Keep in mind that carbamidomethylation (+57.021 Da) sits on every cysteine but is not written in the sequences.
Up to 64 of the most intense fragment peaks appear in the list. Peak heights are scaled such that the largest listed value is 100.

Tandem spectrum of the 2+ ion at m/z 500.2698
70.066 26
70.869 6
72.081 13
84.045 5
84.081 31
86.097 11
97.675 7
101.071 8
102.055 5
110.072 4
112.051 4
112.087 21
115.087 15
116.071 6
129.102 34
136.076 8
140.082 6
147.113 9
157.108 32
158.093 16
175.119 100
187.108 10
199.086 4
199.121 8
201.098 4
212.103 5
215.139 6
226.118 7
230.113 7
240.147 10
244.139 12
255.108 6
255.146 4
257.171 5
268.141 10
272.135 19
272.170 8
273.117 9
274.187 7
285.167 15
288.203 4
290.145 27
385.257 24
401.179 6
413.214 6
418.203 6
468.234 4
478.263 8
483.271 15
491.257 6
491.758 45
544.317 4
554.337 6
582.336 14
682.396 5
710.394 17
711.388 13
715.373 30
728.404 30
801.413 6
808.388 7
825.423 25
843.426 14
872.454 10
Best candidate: RQPTVQDR
Estimated confidence: 99%
Alternatives: none
Share of listed intensity explained: 60%
Order taken from the database: P3-T4
Marked peaks:
  175.119 y1
  290.145 y2
  418.203 y3
  715.373 y6
  843.426 y7
  285.167 b2
  483.271 b4
  582.336 b5
  710.394 b6
  825.423 b7
  413.214 b7^2
  157.108 y1-H2O
  158.093 y1-NH3
  272.135 y2-H2O
  273.117 y2-NH3
  401.179 y3-NH3
  268.141 b2-NH3
  808.388 b7-NH3
  257.171 a2
  554.337 a5
  682.396 a6
  491.758 precursor-NH3^2
  226.118 internal QP
  70.066 imm. P
  72.081 imm. V
  84.045 imm. Q-NH3
  101.071 imm. Q
  112.087 imm. R-NH3

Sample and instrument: The peptides result from digestion with trypsin. Data were collected with HCD fragmentation on Q Exactive Plus.